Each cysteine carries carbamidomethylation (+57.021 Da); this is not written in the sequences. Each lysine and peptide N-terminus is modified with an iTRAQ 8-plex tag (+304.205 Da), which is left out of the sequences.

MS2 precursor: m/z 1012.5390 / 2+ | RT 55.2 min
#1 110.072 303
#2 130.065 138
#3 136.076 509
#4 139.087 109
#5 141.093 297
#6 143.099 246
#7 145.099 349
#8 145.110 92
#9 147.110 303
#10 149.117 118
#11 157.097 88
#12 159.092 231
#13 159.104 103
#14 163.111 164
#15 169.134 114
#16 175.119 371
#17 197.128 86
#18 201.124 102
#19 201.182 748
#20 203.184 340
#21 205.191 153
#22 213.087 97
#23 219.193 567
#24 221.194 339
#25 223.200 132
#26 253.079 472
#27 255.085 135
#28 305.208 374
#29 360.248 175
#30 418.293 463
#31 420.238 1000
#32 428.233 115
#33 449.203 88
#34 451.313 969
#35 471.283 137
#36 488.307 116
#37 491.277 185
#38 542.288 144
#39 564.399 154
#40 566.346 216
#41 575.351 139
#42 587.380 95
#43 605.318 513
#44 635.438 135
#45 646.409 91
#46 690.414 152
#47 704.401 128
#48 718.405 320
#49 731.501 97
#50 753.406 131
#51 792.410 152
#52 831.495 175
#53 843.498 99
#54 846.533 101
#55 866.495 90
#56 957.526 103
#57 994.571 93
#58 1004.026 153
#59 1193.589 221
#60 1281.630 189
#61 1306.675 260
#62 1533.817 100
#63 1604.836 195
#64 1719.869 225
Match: N[+0.9840]ANIISCLEEVTTVR
Estimated confidence: secure, 99%
Modifications: deamidation on N1
Calculated monoisotopic mass: 2023.0563 Da
Error: +3.5 ppm
Observed mass: 2023.063 Da
Peaks accounted for: 175.12 is y1, 420.24 is b1, 491.28 is b2, 575.35 is y5, 605.32 is b3, 690.41 is a4, 704.40 is y6, 718.41 is b4, 831.50 is b5, 1004.03 is precursor-NH3(2+), 1193.59 is y10, 1306.68 is y11, 1533.82 is y13, 1604.84 is y14

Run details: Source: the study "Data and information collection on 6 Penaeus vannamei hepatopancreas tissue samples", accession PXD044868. The specimen is from Penaeus vannamei. The sample was digested using trypsin. Mass spectrometer: Q Exactive HF.